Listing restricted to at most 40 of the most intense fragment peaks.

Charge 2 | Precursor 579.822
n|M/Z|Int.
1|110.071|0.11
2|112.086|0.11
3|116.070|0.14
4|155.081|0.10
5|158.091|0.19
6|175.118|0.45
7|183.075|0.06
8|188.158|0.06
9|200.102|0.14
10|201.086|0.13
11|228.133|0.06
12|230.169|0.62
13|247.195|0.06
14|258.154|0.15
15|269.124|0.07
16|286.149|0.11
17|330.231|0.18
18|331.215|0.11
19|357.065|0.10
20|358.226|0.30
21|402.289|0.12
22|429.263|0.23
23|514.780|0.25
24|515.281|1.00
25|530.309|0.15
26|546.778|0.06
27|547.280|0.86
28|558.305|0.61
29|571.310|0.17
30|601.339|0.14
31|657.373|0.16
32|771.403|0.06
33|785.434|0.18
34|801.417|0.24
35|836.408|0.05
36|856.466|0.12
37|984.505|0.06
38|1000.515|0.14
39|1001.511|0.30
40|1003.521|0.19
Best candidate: (+229.16)-QAEVQAQR (very high)
Modifications: a TMT 6/10/11-plex tag on the N-terminus; Elemental formula: C45[13C]4H84N15[15N]O16; Intensity explained: 48%; Bonds covered: 7 of 7; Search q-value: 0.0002; Protein: Small ribosomal subunit protein mS26 (Mrps26, Q9EPJ3); Species: Rattus norvegicus; Order taken from the database: none
Matched peaks:
- 230.17: tag ion
- 558.31: b3
- 175.12: y1
- 358.23: b1
- 801.42: y7
- 429.26: b2
- 158.09: y1-NH3
- 330.23: a1
- 785.43: b5
- 571.31: parent-NH3++
- 657.37: b4
- 530.31: a3
- 601.34: y5
- 856.47: b6
- 286.15: y2-NH3
- 112.09: imm R-NH3

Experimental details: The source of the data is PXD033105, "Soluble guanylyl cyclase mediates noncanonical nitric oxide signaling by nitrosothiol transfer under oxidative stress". The study covers Mus musculus and Rattus norvegicus. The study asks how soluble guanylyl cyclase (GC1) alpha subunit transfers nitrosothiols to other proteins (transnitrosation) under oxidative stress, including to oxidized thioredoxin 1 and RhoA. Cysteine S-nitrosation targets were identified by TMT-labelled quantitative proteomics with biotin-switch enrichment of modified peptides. The peptides result from digestion with trypsin. Tandem mass spectra were obtained on Q Exactive HF.